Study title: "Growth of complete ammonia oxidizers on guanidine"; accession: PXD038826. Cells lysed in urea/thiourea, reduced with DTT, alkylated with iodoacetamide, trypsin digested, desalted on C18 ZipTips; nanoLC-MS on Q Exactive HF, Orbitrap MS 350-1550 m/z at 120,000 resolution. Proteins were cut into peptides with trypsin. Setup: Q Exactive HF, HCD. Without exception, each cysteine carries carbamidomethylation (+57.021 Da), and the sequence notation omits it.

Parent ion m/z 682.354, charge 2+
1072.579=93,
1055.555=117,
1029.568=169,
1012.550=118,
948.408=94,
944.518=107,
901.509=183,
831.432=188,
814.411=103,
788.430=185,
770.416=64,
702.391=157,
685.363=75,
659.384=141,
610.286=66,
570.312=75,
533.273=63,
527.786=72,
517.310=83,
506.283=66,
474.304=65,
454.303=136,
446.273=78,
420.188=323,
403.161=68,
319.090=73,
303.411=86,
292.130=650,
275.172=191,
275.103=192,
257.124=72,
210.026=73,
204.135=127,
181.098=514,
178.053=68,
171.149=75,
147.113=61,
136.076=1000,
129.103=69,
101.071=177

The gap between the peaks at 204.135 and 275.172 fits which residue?
Taking the difference yields 71.037, in agreement with alanine (A), residue mass 71.037.

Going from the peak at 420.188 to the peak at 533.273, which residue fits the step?
Delta = 113.085; match: leucine or isoleucine (L/I) (residue mass 113.084).

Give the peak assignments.
  136.076 immonium Y
  292.130 b2
  420.188 b3
  275.103 b2-NH3
  275.172 y3
  831.432 y8
  101.071 immonium Q
  702.391 y7
  204.135 y2
  1055.555 y10-NH3
  944.518 y9
  814.411 y8-NH3
  1072.579 y10
  517.310 y5
  446.273 y4
  685.363 y7-NH3
  257.124 internal QQ
  527.786 y10-H2O^2
  129.103 y1-H2O
  403.161 b3-NH3
  533.273 b4
  147.113 y1

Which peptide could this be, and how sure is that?
YQQIEGQAK[Carbamyl]AGK
Posterior probability: 90%

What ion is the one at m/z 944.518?
You are looking at y9 at m/z 944.518, which corresponds to the last 9 residues (IEGQAKAGK), charge 1+.